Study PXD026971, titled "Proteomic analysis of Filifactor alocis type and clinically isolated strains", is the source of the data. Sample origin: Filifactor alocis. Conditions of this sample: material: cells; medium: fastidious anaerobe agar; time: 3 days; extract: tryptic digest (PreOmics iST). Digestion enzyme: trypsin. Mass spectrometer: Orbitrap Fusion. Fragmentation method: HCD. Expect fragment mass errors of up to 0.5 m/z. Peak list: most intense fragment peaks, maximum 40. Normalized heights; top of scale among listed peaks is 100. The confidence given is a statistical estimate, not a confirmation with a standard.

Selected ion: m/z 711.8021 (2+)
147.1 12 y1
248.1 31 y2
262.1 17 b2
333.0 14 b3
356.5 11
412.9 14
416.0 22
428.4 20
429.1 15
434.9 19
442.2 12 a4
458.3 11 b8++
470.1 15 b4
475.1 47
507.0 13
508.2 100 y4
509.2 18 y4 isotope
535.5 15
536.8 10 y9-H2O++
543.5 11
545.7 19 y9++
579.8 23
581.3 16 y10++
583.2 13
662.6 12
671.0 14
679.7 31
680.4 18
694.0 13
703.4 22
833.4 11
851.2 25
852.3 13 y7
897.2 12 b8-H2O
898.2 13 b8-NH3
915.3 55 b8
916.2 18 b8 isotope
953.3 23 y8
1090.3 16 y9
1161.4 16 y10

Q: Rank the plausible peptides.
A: NM(+15.99)AHTNDDPYTK
How sure: near certain

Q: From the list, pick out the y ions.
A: y1, y2, y4, y7, y8, y9 and y10.

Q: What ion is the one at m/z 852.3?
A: That's y7 at m/z 852.3, in other words the last 7 residues (NDDPYTK), charge 1+.

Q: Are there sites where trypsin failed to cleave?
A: There are none.

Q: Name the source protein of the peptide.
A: Poly(3-hydroxyalkanoate) polymerase subunit PhaE (phaE, D6GU10), residues 26 to 37.